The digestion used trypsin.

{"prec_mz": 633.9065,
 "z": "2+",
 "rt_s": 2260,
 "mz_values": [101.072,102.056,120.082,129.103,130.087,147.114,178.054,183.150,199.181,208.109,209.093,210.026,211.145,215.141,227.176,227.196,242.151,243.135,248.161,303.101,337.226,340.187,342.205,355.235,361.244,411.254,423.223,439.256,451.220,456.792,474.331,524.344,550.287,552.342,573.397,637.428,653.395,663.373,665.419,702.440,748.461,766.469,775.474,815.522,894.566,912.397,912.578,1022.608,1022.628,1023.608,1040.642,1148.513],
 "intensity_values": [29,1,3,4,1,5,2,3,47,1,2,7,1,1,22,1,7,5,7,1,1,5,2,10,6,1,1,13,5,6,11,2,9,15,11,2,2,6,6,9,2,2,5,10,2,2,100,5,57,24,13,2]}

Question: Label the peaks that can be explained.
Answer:
m/z 912.578: y8+
m/z 1022.628: y9-H2O+
m/z 199.181: a2+
m/z 101.072: imm(Q)
m/z 1023.608: y9-NH3+
m/z 227.176: b2+
m/z 552.342: int(PLEVL)
m/z 1040.642: y9+
m/z 439.256: int(PLEV)
m/z 573.397: y5+
m/z 474.331: y4+
m/z 815.522: y7+
m/z 355.235: b3+
m/z 702.440: y6+
m/z 242.151: int(IQ)
m/z 248.161: y2+
m/z 361.244: y3+
m/z 456.792: y8++
m/z 665.419: int(PLEVLL)
m/z 340.187: int(PLE)
m/z 147.114: y1+
m/z 243.135: int(LE)
m/z 775.474: b7-H2O+
m/z 129.103: y1-H2O+
m/z 183.150: int(PL-CO)
m/z 894.566: y8-H2O+
m/z 342.205: int(LEV)
m/z 130.087: y1-NH3+
m/z 215.141: int(LT)
m/z 211.145: int(PL)
m/z 102.056: imm(E)
m/z 337.226: b3-H2O+

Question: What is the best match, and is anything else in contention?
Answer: IIQPLEVLLTK
Reliability: firm

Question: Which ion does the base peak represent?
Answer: You are looking at y8+ at m/z 912.578, which corresponds to the last 8 residues (PLEVLLTK), charge 1+.

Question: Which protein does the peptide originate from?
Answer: rRNA pseudouridine synthase, putative (ACA1_075290, L8HFL4), residues 294 to 304.